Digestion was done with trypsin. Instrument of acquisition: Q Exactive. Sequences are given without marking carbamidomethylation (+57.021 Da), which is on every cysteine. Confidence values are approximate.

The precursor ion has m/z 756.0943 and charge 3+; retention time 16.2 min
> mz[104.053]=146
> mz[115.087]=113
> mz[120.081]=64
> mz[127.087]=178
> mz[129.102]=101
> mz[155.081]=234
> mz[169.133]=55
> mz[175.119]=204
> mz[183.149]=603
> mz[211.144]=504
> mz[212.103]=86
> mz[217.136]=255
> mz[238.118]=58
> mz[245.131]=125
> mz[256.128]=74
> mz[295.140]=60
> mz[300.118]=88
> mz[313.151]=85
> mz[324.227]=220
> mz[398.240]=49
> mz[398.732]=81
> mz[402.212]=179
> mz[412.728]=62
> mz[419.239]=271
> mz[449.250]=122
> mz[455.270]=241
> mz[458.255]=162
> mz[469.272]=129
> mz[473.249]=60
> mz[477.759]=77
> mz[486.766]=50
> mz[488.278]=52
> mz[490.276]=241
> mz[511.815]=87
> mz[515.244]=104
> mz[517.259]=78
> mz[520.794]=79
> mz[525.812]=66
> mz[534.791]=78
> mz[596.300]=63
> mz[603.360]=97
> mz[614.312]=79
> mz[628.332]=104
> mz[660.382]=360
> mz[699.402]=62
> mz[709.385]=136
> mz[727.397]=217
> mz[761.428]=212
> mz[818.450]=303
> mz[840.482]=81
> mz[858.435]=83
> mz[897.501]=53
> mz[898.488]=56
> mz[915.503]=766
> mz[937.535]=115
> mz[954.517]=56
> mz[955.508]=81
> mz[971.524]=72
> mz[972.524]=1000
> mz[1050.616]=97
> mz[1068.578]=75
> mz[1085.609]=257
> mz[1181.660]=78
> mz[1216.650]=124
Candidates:
* LPSDSKVPIIMIGPGTGLAPFR | confident, 99%
PTMs: none | Formula: C104H172N26O28S | Theoretical neutral mass: 2265.2555 Da | Mass error: +2.5 ppm | Measured neutral mass: 2265.261 Da | Residues whose order the peaks leave open: L1-P2, S3-K6, P20-F21
Identified fragments:
imm M	104.053
imm F	120.081
int GP-28	127.087
int GP	155.081
y1	175.119
a2	183.149
b2	211.144
int GPG	212.103
int IM-28	217.136
int PGT-18	238.118
int IM	245.131
int PGT	256.128
int PSD	300.118
int GPGT	313.151
int PII	324.227
y3-17	402.212
b8^2	412.728
y3	419.239
y9-18^2	449.250
int PIIM	455.270
y9^2	458.255
b9^2	469.272
y4-17	473.249
y10-18^2	477.759
y10^2	486.766
y4	490.276
int PSDSK	515.244
b10^2	525.812
y11-17^2	534.791
y5	603.360
int PSDSKV	614.312
b6	628.332
y6	660.382
a7	699.402
b7-18	709.385
b7	727.397
y7	761.428
y8	818.450
y9-18	897.501
y9	915.503
b9	937.535
y10-18	954.517
y10	972.524
b10	1050.616
y11-17	1068.578
y11	1085.609
b11	1181.660
y12	1216.650